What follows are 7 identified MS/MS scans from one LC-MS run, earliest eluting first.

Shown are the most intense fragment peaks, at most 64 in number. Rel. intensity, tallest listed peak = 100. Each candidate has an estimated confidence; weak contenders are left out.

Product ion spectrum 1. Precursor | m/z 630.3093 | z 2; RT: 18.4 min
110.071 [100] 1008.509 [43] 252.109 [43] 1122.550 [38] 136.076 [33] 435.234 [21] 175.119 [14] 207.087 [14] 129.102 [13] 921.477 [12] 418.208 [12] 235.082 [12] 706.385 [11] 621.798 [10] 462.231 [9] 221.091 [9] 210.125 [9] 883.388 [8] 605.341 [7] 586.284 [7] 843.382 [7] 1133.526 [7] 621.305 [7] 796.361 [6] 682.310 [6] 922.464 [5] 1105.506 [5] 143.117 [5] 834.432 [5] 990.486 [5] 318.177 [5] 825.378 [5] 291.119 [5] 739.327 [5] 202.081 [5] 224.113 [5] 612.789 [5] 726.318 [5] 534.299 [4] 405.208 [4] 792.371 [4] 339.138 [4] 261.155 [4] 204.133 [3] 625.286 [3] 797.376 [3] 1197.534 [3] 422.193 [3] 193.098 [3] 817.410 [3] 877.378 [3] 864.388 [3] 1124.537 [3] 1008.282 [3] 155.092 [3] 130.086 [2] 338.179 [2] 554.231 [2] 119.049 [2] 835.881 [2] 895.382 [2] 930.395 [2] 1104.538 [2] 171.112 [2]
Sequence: HNSSQTAVPYR
Certainty: very strong, 99%
Explained intensity: 68%
Order not fixed by the main ion series: S4-Q5
Fragment annotation:
110.071 [100](immonium H) 1008.509 [43](y9+) 252.109 [43](b2+) 1122.550 [38](y10+) 136.076 [33](immonium Y) 435.234 [21](y3+) 175.119 [14](y1+) 207.087 [14](none) 129.102 [13](none) 921.477 [12](y8+) 418.208 [12](y3-NH3+) 235.082 [12](b2-NH3+) 706.385 [11](y6+) 621.798 [10](prec-NH3++) 462.231 [9](none) 221.091 [9](none) 210.125 [9](none) 883.388 [8](none) 605.341 [7](y5+) 586.284 [7](none) 843.382 [7](none) 1133.526 [7](none) 621.305 [7](prec-H2O++) 796.361 [6](none) 682.310 [6](none) 922.464 [5](none) 1105.506 [5](none) 143.117 [5](int AV-CO) 834.432 [5](none) 990.486 [5](none) 318.177 [5](none) 825.378 [5](b8+) 291.119 [5](none) 739.327 [5](none) 202.081 [5](int NS) 224.113 [5](a2+) 612.789 [5](none) 726.318 [5](b7+) 534.299 [4](y4+) 405.208 [4](none) 792.371 [4](none) 339.138 [4](b3+) 261.155 [4](none) 204.133 [3](none) 625.286 [3](none) 797.376 [3](none) 1197.534 [3](none) 422.193 [3](none) 193.098 [3](none) 817.410 [3](y7-NH3+) 877.378 [3](none) 864.388 [3](none) 1124.537 [3](none) 1008.282 [3](none) 155.092 [3](none) 130.086 [2](none) 338.179 [2](y2+) 554.231 [2](b5+) 119.049 [2](none) 835.881 [2](none) 895.382 [2](none) 930.395 [2](none) 1104.538 [2](y10-H2O+) 171.112 [2](int AV)

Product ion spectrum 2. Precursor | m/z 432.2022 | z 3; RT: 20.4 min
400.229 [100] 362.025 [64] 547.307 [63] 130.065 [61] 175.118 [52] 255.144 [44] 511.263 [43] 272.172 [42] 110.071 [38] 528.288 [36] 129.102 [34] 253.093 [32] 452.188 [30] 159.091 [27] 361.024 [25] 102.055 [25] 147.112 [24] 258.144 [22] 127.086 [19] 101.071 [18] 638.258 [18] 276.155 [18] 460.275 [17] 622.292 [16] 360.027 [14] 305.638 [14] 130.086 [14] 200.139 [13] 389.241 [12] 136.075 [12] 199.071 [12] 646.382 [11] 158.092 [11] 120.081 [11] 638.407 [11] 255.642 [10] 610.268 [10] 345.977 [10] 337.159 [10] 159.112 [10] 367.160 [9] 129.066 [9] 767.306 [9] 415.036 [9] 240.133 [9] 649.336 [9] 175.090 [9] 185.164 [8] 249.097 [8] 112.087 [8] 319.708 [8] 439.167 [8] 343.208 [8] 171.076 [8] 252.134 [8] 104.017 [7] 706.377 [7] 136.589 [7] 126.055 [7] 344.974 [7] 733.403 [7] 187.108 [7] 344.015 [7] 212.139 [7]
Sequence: AQHDWEQGAPR
Certainty: very strong, 99%
Explained intensity: 43%
Order not fixed by the main ion series: A1-H3
Fragment annotation:
400.229 [100](y4+) 362.025 [64](none) 547.307 [63](none) 130.065 [61](none) 175.118 [52](y1+) 255.144 [44](y2-NH3+) 511.263 [43](y5-NH3+) 272.172 [42](y2+) 110.071 [38](immonium H) 528.288 [36](y5+) 129.102 [34](none) 253.093 [32](none) 452.188 [30](b4+) 159.091 [27](immonium W) 361.024 [25](none) 102.055 [25](immonium E) 147.112 [24](none) 258.144 [22](none) 127.086 [19](none) 101.071 [18](immonium Q) 638.258 [18](b5+) 276.155 [18](none) 460.275 [17](none) 622.292 [16](none) 360.027 [14](none) 305.638 [14](none) 130.086 [14](none) 200.139 [13](none) 389.241 [12](none) 136.075 [12](none) 199.071 [12](none) 646.382 [11](none) 158.092 [11](y1-NH3+) 120.081 [11](none) 638.407 [11](none) 255.642 [10](none) 610.268 [10](a5+) 345.977 [10](none) 337.159 [10](b3+) 159.112 [10](none) 367.160 [9](none) 129.066 [9](none) 767.306 [9](b6+) 415.036 [9](none) 240.133 [9](none) 649.336 [9](none) 175.090 [9](none) 185.164 [8](none) 249.097 [8](none) 112.087 [8](immonium R-NH3) 319.708 [8](none) 439.167 [8](none) 343.208 [8](y3+) 171.076 [8](none) 252.134 [8](none) 104.017 [7](none) 706.377 [7](none) 136.589 [7](y2++) 126.055 [7](none) 344.974 [7](none) 733.403 [7](none) 187.108 [7](none) 344.015 [7](none) 212.139 [7](none)

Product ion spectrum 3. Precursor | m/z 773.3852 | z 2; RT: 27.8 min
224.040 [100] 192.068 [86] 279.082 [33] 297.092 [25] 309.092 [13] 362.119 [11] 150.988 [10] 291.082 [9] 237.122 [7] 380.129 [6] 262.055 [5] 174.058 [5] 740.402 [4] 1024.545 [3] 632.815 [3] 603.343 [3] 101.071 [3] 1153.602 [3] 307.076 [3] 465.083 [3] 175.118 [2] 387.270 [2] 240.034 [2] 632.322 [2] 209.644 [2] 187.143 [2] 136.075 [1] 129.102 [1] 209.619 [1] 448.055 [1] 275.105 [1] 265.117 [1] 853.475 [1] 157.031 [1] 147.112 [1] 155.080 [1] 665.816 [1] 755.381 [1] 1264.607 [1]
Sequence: TYQEGNLHTDVLR
Certainty: strong, 90%
Explained intensity: 10%
Order not fixed by the main ion series: T1-Y2, G5-L7, T9-D10, V11-L12
Fragment annotation:
224.040 [100](none) 192.068 [86](none) 279.082 [33](none) 297.092 [25](none) 309.092 [13](none) 362.119 [11](none) 150.988 [10](none) 291.082 [9](none) 237.122 [7](a2+) 380.129 [6](none) 262.055 [5](none) 174.058 [5](none) 740.402 [4](y6+) 1024.545 [3](y9+) 632.815 [3](y11-NH3++) 603.343 [3](y5+) 101.071 [3](immonium Q) 1153.602 [3](y10+) 307.076 [3](none) 465.083 [3](none) 175.118 [2](y1+) 387.270 [2](y3+) 240.034 [2](none) 632.322 [2](y11-H2O++) 209.644 [2](none) 187.143 [2](none) 136.075 [1](immonium Y) 129.102 [1](none) 209.619 [1](none) 448.055 [1](none) 275.105 [1](none) 265.117 [1](b2+) 853.475 [1](none) 157.031 [1](none) 147.112 [1](none) 155.080 [1](none) 665.816 [1](none) 755.381 [1](none) 1264.607 [1](none)

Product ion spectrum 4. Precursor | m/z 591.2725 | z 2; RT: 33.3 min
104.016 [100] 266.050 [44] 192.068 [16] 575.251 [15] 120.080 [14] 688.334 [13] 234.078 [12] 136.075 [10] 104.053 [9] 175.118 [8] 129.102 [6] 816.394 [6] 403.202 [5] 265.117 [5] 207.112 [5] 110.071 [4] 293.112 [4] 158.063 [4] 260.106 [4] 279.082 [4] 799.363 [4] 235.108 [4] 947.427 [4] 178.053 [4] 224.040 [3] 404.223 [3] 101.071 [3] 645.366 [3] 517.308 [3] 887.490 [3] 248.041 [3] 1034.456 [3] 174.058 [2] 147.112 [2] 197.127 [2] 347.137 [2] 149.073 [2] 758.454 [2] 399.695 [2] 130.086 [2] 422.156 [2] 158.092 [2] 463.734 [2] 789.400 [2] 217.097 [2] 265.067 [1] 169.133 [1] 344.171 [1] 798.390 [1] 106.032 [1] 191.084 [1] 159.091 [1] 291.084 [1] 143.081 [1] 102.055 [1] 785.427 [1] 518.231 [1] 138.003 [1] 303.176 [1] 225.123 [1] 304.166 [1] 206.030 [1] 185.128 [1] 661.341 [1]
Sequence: FSMQLGDNNR
Certainty: very strong, 99%
Explained intensity: 27%
Order not fixed by the main ion series: none
Fragment annotation:
104.016 [100](none) 266.050 [44](none) 192.068 [16](none) 575.251 [15](y5+) 120.080 [14](immonium F) 688.334 [13](y6+) 234.078 [12](none) 136.075 [10](none) 104.053 [9](immonium M) 175.118 [8](y1+) 129.102 [6](none) 816.394 [6](y7+) 403.202 [5](y3+) 265.117 [5](none) 207.112 [5](a2+) 110.071 [4](none) 293.112 [4](none) 158.063 [4](none) 260.106 [4](none) 279.082 [4](none) 799.363 [4](y7-NH3+) 235.108 [4](b2+) 947.427 [4](y8+) 178.053 [4](none) 224.040 [3](none) 404.223 [3](none) 101.071 [3](immonium Q) 645.366 [3](none) 517.308 [3](none) 887.490 [3](none) 248.041 [3](none) 1034.456 [3](y9+) 174.058 [2](none) 147.112 [2](none) 197.127 [2](none) 347.137 [2](int SMQ) 149.073 [2](none) 758.454 [2](none) 399.695 [2](y7-H2O++) 130.086 [2](none) 422.156 [2](none) 158.092 [2](y1-NH3+) 463.734 [2](none) 789.400 [2](none) 217.097 [2](b2-H2O+) 265.067 [1](none) 169.133 [1](none) 344.171 [1](none) 798.390 [1](y7-H2O+) 106.032 [1](none) 191.084 [1](none) 159.091 [1](none) 291.084 [1](none) 143.081 [1](none) 102.055 [1](none) 785.427 [1](none) 518.231 [1](y4+) 138.003 [1](none) 303.176 [1](none) 225.123 [1](none) 304.166 [1](none) 206.030 [1](none) 185.128 [1](none) 661.341 [1](none)

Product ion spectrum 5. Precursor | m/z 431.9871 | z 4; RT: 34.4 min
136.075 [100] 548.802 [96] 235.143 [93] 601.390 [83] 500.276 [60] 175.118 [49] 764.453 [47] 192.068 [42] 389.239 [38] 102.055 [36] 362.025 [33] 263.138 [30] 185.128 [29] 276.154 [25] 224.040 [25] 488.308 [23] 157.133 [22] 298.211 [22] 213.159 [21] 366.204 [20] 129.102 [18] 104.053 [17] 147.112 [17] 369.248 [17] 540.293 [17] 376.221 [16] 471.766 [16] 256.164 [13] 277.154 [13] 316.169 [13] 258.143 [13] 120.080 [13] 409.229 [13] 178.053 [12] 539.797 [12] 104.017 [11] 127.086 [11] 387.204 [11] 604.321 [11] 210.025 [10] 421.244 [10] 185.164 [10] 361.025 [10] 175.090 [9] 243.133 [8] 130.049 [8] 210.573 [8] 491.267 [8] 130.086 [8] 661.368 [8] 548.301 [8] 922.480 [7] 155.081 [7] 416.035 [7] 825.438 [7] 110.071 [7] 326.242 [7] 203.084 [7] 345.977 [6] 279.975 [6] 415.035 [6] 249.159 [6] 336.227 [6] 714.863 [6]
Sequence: LAIAMEPGTYIRPHR
Certainty: very strong, 99%
Explained intensity: 45%
Order not fixed by the main ion series: L1-A2, M5-E6, Y10-R12, P13-H14
Fragment annotation:
136.075 [100](immonium Y) 548.802 [96](y9++) 235.143 [93](none) 601.390 [83](none) 500.276 [60](y8++) 175.118 [49](y1+) 764.453 [47](none) 192.068 [42](none) 389.239 [38](none) 102.055 [36](immonium E) 362.025 [33](none) 263.138 [30](none) 185.128 [29](b2+) 276.154 [25](none) 224.040 [25](none) 488.308 [23](none) 157.133 [22](a2+) 298.211 [22](b3+) 213.159 [21](none) 366.204 [20](y9+++) 129.102 [18](none) 104.053 [17](immonium M) 147.112 [17](none) 369.248 [17](b4+) 540.293 [17](y9-NH3++) 376.221 [16](none) 471.766 [16](y7++) 256.164 [13](int AIA) 277.154 [13](none) 316.169 [13](int IAM) 258.143 [13](none) 120.080 [13](none) 409.229 [13](y3+) 178.053 [12](none) 539.797 [12](y9-H2O++) 104.017 [11](none) 127.086 [11](none) 387.204 [11](int AIAM) 604.321 [11](y10-H2O++) 210.025 [10](none) 421.244 [10](y6++) 185.164 [10](none) 361.025 [10](none) 175.090 [9](none) 243.133 [8](none) 130.049 [8](none) 210.573 [8](none) 491.267 [8](y8-H2O++) 130.086 [8](none) 661.368 [8](none) 548.301 [8](y4-NH3+) 922.480 [7](none) 155.081 [7](none) 416.035 [7](none) 825.438 [7](none) 110.071 [7](immonium H) 326.242 [7](none) 203.084 [7](none) 345.977 [6](none) 279.975 [6](none) 415.035 [6](none) 249.159 [6](none) 336.227 [6](none) 714.863 [6](none)

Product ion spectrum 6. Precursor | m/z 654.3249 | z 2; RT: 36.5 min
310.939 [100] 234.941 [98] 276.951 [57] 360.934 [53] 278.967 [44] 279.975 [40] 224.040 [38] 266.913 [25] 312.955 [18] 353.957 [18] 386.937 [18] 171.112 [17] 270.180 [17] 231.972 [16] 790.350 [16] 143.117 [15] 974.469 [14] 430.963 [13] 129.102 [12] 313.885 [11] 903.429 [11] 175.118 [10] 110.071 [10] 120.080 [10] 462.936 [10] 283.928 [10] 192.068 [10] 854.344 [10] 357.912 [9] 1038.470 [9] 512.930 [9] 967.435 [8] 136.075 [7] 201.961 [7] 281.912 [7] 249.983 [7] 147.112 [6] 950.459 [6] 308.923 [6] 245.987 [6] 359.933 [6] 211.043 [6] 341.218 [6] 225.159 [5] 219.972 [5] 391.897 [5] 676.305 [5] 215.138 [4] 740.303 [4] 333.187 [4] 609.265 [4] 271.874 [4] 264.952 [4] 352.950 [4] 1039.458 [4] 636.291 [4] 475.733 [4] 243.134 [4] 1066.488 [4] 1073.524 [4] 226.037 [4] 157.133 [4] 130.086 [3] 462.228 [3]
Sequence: GLVALNMM(ox)EGTR
Certainty: strong, 85%
Explained intensity: 17%
Order not fixed by the main ion series: G1-L2, G10-T11
Fragment annotation:
310.939 [100](none) 234.941 [98](none) 276.951 [57](none) 360.934 [53](none) 278.967 [44](none) 279.975 [40](none) 224.040 [38](none) 266.913 [25](none) 312.955 [18](none) 353.957 [18](none) 386.937 [18](none) 171.112 [17](b2+) 270.180 [17](b3+) 231.972 [16](none) 790.350 [16](y7-CH4SO+) 143.117 [15](a2+) 974.469 [14](y9-CH4SO+) 430.963 [13](none) 129.102 [12](none) 313.885 [11](none) 903.429 [11](y8-CH4SO+) 175.118 [10](y1+) 110.071 [10](none) 120.080 [10](none) 462.936 [10](none) 283.928 [10](none) 192.068 [10](none) 854.344 [10](y7+) 357.912 [9](none) 1038.470 [9](y9+) 512.930 [9](none) 967.435 [8](y8+) 136.075 [7](none) 201.961 [7](none) 281.912 [7](none) 249.983 [7](none) 147.112 [6](none) 950.459 [6](none) 308.923 [6](none) 245.987 [6](none) 359.933 [6](none) 211.043 [6](none) 341.218 [6](b4+) 225.159 [5](none) 219.972 [5](none) 391.897 [5](none) 676.305 [5](y6-CH4SO+) 215.138 [4](none) 740.303 [4](y6+) 333.187 [4](y3+) 609.265 [4](y5+) 271.874 [4](none) 264.952 [4](none) 352.950 [4](none) 1039.458 [4](none) 636.291 [4](none) 475.733 [4](none) 243.134 [4](none) 1066.488 [4](none) 1073.524 [4](none) 226.037 [4](none) 157.133 [4](none) 130.086 [3](none) 462.228 [3](y4+)

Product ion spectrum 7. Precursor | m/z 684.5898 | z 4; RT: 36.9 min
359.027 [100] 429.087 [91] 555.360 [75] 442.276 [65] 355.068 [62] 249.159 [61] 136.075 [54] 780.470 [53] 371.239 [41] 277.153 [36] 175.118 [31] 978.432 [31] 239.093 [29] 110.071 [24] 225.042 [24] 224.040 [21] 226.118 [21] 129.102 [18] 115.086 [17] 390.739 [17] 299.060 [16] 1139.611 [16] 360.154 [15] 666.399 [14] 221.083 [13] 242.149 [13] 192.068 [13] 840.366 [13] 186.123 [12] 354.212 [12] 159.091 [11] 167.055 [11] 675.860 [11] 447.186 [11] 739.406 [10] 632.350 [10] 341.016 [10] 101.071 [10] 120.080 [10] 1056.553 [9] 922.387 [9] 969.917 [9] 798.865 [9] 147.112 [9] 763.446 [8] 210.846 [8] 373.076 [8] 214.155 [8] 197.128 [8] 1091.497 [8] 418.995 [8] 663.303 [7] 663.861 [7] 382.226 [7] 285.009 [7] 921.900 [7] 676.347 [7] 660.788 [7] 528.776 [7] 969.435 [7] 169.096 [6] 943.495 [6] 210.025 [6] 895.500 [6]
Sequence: IYIQNVDHC[+71.0371]NTHSPFDPQIAPVR
Certainty: strong, 90%
Fragment annotation:
359.027 [100](none) 429.087 [91](none) 555.360 [75](y5+) 442.276 [65](y4+) 355.068 [62](none) 249.159 [61](a2+) 136.075 [54](immonium Y) 780.470 [53](y7+) 371.239 [41](y3+) 277.153 [36](b2+) 175.118 [31](y1+) 978.432 [31](b16++) 239.093 [29](none) 110.071 [24](immonium H) 225.042 [24](none) 224.040 [21](none) 226.118 [21](int PQ) 129.102 [18](none) 115.086 [17](none) 390.739 [17](y7++) 299.060 [16](none) 1139.611 [16](y10+) 360.154 [15](int PFD) 666.399 [14](none) 221.083 [13](none) 242.149 [13](int IQ) 192.068 [13](none) 840.366 [13](none) 186.123 [12](y3++) 354.212 [12](y3-NH3+) 159.091 [11](none) 167.055 [11](none) 675.860 [11](none) 447.186 [11](int SPFD) 739.406 [10](none) 632.350 [10](none) 341.016 [10](none) 101.071 [10](immonium Q) 120.080 [10](immonium F) 1056.553 [9](none) 922.387 [9](none) 969.917 [9](b16-NH3++) 798.865 [9](b13++) 147.112 [9](none) 763.446 [8](y7-NH3+) 210.846 [8](none) 373.076 [8](none) 214.155 [8](int IQ-CO) 197.128 [8](int PV) 1091.497 [8](none) 418.995 [8](none) 663.303 [7](none) 663.861 [7](none) 382.226 [7](y7-NH3++) 285.009 [7](none) 921.900 [7](none) 676.347 [7](none) 660.788 [7](none) 528.776 [7](none) 969.435 [7](b16-H2O++) 169.096 [6](int AP) 943.495 [6](none) 210.025 [6](none) 895.500 [6](y8+)

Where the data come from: Proteins were subjected to digestion with trypsin. Instrument = Q Exactive HF.